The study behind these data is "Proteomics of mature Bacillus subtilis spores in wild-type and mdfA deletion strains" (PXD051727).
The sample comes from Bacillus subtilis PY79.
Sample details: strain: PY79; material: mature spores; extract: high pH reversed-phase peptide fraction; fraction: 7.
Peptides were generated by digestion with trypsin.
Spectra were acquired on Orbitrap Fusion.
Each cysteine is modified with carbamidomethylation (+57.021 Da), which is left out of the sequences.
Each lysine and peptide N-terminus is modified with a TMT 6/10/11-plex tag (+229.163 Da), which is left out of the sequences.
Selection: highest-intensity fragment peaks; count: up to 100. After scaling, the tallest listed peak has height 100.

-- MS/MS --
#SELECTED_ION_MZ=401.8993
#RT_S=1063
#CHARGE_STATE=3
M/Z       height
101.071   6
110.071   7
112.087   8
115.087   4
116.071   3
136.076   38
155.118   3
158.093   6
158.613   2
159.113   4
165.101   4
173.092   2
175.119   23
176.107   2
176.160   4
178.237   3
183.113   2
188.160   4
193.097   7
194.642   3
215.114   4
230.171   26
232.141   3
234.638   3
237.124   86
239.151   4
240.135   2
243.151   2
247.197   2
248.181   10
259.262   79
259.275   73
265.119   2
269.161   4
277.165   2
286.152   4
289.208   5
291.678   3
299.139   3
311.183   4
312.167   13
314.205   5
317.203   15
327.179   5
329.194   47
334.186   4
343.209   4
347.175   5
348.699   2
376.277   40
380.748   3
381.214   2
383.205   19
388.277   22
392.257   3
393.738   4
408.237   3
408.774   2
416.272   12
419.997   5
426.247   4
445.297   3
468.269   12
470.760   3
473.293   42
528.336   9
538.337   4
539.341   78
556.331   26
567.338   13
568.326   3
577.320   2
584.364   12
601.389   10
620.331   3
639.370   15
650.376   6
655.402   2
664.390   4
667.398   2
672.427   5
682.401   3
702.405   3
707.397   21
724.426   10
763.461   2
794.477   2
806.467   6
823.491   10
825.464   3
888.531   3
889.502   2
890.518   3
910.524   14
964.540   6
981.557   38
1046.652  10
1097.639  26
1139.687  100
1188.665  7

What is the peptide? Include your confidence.
SVGM(+15.99)VRPGR
Estimated confidence: 99%

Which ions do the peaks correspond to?
* 112.087 = imm(R-NH3)
* 158.093 = y1-NH3
* 165.101 = y3^2
* 175.119 = y1
* 215.114 = y2-NH3
* 230.171 = cleaved tag
* 232.141 = y2
* 234.638 = y4-NH3^2
* 243.151 = y4^2
* 289.208 = a1
* 311.183 = y3-H2O
* 312.167 = y3-NH3
* 317.203 = b1
* 329.194 = y3
* 388.277 = a2
* 416.272 = b2
* 445.297 = a3
* 468.269 = y4-NH3
* 473.293 = b3
* 556.331 = b4-CH4SO
* 567.338 = y5-NH3
* 584.364 = y5
* 620.331 = b4
* 655.402 = b5-CH4SO
* 667.398 = y6-CH4SO
* 724.426 = y7-CH4SO
* 823.491 = y8-CH4SO

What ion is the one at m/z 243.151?
The annotation at m/z 243.151 is y4^2, which stands for the last 4 residues (RPGR), charge 2+.

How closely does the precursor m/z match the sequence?
That is an error of +0.3 ppm, since the calculated m/z is 401.8992.